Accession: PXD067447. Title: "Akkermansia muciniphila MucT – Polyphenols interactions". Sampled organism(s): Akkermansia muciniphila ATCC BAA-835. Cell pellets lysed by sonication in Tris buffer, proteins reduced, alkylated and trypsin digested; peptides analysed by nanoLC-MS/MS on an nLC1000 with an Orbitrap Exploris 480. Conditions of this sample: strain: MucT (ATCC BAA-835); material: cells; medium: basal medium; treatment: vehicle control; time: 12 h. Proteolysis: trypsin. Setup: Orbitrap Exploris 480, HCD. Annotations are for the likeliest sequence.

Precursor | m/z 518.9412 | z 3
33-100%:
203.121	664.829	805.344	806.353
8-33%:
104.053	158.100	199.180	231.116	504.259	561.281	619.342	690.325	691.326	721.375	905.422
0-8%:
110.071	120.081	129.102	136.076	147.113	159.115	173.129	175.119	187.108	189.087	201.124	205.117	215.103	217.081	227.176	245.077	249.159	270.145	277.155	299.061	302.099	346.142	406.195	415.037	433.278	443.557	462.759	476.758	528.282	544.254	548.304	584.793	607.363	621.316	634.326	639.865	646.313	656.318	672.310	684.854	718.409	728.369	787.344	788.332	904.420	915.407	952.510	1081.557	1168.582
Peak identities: y1 (147.113) | y4 (433.278) | y5 (548.304) | y6 (619.342) | y7 (718.409) | y9 (952.510) | y9++ (476.758) | y10 (1081.557) | y11 (1168.582) | y11++ (584.793) | y12++ (634.326) | y13++ (684.854) | y14++ (728.369) | b2 (187.108) | y1-H2O (129.102) | b3-H2O (270.145) | a2 (159.115) | imm(F) (120.081)
Candidates:
1. VSTVSEFSVADGKTK, 0.90
Calculated monoisotopic mass: 1553.7937 Da
Precursor mass error: +5.2 ppm
Share of listed intensity explained: 11%
Bonds covered: 11 of 14
From protein: Large ribosomal subunit protein uL4 (rplD, B2UMT9)
Taxon: Akkermansia muciniphila
Measured neutral mass: 1553.802 Da
Residues the ladder does not order: F7-S8, G12-T14